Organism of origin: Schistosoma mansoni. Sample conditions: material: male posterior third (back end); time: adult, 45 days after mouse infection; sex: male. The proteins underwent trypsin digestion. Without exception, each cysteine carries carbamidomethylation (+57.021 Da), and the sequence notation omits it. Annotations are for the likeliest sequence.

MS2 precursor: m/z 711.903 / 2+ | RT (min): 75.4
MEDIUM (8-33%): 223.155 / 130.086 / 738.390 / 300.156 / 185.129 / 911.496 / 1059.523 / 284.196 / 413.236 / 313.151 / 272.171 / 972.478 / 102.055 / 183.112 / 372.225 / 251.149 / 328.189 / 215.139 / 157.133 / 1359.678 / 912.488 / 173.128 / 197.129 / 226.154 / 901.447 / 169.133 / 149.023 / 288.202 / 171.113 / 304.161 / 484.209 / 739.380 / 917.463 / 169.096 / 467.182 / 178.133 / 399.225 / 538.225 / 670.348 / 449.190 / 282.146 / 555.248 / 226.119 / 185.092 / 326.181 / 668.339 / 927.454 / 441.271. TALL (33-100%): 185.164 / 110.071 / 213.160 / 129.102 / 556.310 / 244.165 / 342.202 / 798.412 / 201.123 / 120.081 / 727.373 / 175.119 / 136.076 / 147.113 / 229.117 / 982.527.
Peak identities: 147.113 y1, 244.165 y2, 372.225 y4, 556.310 y6, 670.348 y7, 727.373 y8, 798.412 y9, 911.496 y10, 982.527 y11, 213.160 b2, 342.202 b3, 441.271 b4, 129.102 y1-18, 130.086 y1-17, 226.154 y2-18, 185.164 a2, 226.119 int. GAP, 282.146 int. EVA-18, 284.196 int. VAL, 300.156 int. EVA, 313.151 int. PSGA, 328.189 int. VEV, 399.225 int. VEVA, 102.055 imm. E
Suggested sequence: LVEVALAGNPSGAPK
Match probability: 0.99
Mods: none | Elemental formula: C63H107N17O20 | Matched intensity: 52% | Backbone bonds with an ion: 11 of 14 | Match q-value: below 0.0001 | Protein: Prenylcys_lyase domain-containing protein (A0A3Q0KKU2) | Order taken from the database: L1-V2, P10-S11, G12-A13